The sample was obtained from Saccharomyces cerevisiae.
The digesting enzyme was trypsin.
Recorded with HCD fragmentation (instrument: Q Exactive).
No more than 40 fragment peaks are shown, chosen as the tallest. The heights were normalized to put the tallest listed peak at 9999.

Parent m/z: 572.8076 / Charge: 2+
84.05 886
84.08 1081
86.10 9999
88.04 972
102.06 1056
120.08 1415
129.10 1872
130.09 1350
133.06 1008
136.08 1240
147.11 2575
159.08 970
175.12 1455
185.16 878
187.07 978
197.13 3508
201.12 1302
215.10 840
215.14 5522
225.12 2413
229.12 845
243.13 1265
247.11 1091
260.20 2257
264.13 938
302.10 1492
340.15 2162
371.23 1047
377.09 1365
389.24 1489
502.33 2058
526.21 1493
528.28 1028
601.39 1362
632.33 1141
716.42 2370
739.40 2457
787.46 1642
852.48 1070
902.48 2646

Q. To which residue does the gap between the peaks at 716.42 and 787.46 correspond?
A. The step is 71.04; alanine (A) has residue mass 71.04 and matches it.

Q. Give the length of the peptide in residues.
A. The peptide is 10 residues long.

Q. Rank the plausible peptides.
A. {"ELDADVIEIK": "99%"}

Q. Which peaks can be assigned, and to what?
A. 86.10 [Imm-L/I]; 215.14 [a2+]; 902.48 [y8+]; 147.11 [y1+]; 225.12 [b2-H2O+]; 716.42 [y6+]; 260.20 [y2+]; 340.15 [b3-H2O+]; 502.33 [y4+]; 129.10 [y1-H2O+]; 787.46 [y7+]; 526.21 [b5-H2O+]; 302.10 [int. DAD]; 389.24 [y3+]; 601.39 [y5+]; 130.09 [y1-NH3+]; 201.12 [int. LD-CO]; 243.13 [b2+]; 84.08 [Imm-K-NH3]; 102.06 [a1+]; 371.23 [y3-H2O+]; 187.07 [int. DA]; 88.04 [Imm-D]; 159.08 [int. DA-CO]; 84.05 [Imm-E-H2O]; 229.12 [int. LD]; 215.10 [int. DV]